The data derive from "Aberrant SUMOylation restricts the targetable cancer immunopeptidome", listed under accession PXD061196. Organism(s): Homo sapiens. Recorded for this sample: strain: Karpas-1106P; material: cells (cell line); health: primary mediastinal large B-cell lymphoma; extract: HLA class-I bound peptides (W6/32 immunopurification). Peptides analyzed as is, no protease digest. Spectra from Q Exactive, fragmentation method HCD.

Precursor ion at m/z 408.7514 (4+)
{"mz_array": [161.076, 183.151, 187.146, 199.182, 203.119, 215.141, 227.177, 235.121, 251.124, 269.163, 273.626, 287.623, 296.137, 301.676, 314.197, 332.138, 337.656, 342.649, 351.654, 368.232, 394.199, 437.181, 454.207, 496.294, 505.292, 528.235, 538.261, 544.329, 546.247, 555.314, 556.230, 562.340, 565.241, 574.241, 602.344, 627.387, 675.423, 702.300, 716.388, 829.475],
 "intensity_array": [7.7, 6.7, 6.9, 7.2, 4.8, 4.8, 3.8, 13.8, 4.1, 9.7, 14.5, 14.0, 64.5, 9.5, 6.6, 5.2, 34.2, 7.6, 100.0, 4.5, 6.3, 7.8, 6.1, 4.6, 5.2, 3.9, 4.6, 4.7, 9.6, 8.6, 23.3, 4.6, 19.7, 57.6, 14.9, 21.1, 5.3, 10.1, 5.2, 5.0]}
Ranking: {"KPIHTIILNPHVHL": "very likely"}
Formula: C77H126N22O17 | Calculated monoisotopic mass: 1630.9671 Da | Precursor error: +5.7 ppm | Explained intensity: 10%
Peak labels: y5 = 602.344 | y2 = 269.163 | y5 2+ = 301.676 | y6 = 716.388 | y4 = 505.292 | y7 = 829.475 | y3 = 368.232